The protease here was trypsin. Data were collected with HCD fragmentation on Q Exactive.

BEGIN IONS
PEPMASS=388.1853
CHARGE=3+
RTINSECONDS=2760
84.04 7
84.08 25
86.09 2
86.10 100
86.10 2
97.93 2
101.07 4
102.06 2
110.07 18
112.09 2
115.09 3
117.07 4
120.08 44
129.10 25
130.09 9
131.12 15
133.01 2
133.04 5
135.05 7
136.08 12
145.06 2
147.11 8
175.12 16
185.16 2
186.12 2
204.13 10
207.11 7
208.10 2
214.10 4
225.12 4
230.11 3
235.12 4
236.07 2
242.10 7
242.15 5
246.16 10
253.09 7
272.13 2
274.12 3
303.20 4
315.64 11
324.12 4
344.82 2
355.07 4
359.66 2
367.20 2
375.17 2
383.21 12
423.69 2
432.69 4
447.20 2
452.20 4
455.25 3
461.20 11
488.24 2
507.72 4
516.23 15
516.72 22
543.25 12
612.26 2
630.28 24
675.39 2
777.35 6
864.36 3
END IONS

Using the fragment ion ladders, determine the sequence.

The 3+ precursor at m/z 388.1853 corresponds to a neutral mass of 1161.534 Da.

y ions in order from the C-terminus, measured from water plus a proton (19.018):
y1 175.12: +156.10 = R
y2 246.16: +71.04 = A
y3 383.21: +137.05 = H
y4 543.25: +160.04 = C(+57.02)
y5 630.28: +87.03 = S
y6 777.35: +147.07 = F
From the end of the y ladder to the whole peptide (MH+): 385.19 = a stretch that the mass alone does not identify

These singly charged ions give only part of the sequence: <385.19>FSC[+57.0215]HAR.

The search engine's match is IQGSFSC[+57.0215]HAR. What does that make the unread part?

385.19 Da is IQGS, whose residues add up to 385.196.
The whole peptide comes to 1161.535 Da, against 1161.534 measured.

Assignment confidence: very strong
Peak assignments: 84.04 [immonium Q-NH3], 86.10 [immonium L/I], 101.07 [immonium Q], 110.07 [immonium H], 112.09 [immonium R-NH3], 117.07 [internal-GS-CO], 120.08 [immonium F], 133.04 [immonium C(cam)], 145.06 [internal-GS], 175.12 [y1], 225.12 [b2-NH3], 242.15 [b2], 246.16 [y2], 272.13 [y4^2], 315.64 [y5^2], 383.21 [y3], 423.69 [y7-H2O^2], 432.69 [y7^2], 452.20 [y8-H2O^2], 461.20 [y8^2], 516.23 [y9-H2O^2], 516.72 [y9-NH3^2], 543.25 [y4], 612.26 [y5-H2O], 630.28 [y5], 777.35 [y6]